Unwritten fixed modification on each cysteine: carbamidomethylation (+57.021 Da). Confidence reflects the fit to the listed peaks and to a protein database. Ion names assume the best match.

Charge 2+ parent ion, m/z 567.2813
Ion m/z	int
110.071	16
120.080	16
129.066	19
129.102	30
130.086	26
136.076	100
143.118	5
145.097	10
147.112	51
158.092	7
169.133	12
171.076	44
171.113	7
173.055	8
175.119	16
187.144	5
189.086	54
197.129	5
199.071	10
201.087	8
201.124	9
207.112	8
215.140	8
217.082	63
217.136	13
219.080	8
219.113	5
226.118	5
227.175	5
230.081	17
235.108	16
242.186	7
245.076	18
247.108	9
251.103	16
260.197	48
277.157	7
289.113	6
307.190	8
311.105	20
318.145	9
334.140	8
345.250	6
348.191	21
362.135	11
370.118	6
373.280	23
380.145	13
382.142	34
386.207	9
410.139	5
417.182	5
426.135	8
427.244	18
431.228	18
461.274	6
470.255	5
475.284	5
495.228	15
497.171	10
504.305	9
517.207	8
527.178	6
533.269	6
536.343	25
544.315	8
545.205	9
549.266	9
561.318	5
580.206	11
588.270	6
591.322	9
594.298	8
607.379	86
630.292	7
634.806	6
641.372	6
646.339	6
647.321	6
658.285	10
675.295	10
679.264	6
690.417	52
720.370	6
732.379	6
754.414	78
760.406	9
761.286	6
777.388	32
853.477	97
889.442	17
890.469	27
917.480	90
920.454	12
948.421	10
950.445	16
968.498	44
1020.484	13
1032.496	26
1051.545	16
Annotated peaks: {"y1-H2O": 129.102, "y1-NH3": 130.086, "imm(Y)": 136.076, "y1": 147.112, "a2": 189.086, "b2-H2O": 199.071, "int. AY-CO": 207.112, "b2": 217.082, "int. M[Oxidation]A": 219.080, "int. LL": 227.175, "int. AY": 235.108, "y2-H2O": 242.186, "y2": 260.197, "int. YL": 277.157, "int. YM[Oxidation]": 311.105, "int. AYL": 348.191, "b3-H2O": 362.135, "y3": 373.280, "b3": 380.145, "int. YM[Oxidation]A": 382.142, "int. DYM[Oxidation]": 426.135, "int. AYLL": 461.274, "int. M[Oxidation]AYL": 495.228, "int. DYM[Oxidation]A": 497.171, "b4": 527.178, "y4": 536.343, "int. YM[Oxidation]AY": 545.205, "b5-H2O": 580.206, "y5": 607.379, "y6-CH4SO": 690.417, "y6": 754.414, "b6": 761.286, "y7-CH4SO": 853.477, "y7": 917.480, "y8": 1032.496}
Ranking:
- TDYM[Oxidation]AYLLK | 0.99
Mods: oxidation on M4; Formula: C52H80N10O16S; Theoretical neutral mass: 1132.5474 Da; Explained intensity: 60%; Cleavages seen: 8 of 8; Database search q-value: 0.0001; Residues whose order the peaks leave open: none

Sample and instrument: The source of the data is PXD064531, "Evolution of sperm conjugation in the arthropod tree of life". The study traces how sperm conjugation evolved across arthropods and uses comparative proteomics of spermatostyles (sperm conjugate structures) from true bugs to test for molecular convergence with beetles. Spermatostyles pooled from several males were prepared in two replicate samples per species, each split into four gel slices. Recorded for this sample: organism: Cuerna striata; material: spermatostyles (pooled from several males); extract: SDS-PAGE gel slice, in-gel tryptic digest; fraction: gel slice 3. Protease for the digest: trypsin. The instrument in this experiment was Orbitrap Fusion Lumos.